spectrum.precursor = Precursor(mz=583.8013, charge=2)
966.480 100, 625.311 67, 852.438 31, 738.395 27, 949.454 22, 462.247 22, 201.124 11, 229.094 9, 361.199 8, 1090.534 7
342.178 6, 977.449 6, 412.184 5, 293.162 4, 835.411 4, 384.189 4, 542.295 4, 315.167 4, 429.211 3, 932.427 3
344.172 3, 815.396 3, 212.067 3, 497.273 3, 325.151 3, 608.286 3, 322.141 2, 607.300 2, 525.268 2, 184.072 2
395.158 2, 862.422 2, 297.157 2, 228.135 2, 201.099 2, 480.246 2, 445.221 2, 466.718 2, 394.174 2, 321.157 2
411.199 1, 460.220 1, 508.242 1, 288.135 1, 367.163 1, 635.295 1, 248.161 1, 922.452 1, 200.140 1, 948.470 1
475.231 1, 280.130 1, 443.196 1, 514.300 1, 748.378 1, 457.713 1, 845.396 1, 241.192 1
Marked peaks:
200.140,int IN-CO
201.099,int NN-CO
201.124,b2
228.135,int IN
229.094,int NN
288.135,int TW
297.157,b3-H2O
315.167,b3
342.178,int INN
344.172,y2-NH3
361.199,y2
411.199,b4-H2O
412.184,b4-NH3
429.211,b4
445.221,y3-NH3
462.247,y3
475.231,y7-NH3^2
514.300,a5
525.268,b5-NH3
542.295,b5
607.300,y4-H2O
608.286,y4-NH3
625.311,y4
738.395,y5
835.411,y6-NH3
852.438,y6
948.470,y7-H2O
949.454,y7-NH3
966.480,y7
Suggested sequence: SINNLYTWR 99%
Modifications: none; Elemental formula: C53H79N15O15; Monoisotopic mass: 1165.5880 Da; Precursor mass error: +0.0 ppm; Matched intensity: 84%; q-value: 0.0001; Protein match: Nucleoporin NUP159 (NUP159, P40477); Organism: Saccharomyces cerevisiae; Order taken from the database: S1-I2, W8-R9

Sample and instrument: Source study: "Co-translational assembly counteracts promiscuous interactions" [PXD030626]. Origin (species): Saccharomyces cerevisiae. Recorded for this sample: material: affinity pull-down eluate. Protease for the digest: trypsin. Measured on Orbitrap Fusion Lumos. Multiply charged fragments may be listed at their singly charged m/z, since the data were charge-deconvoluted.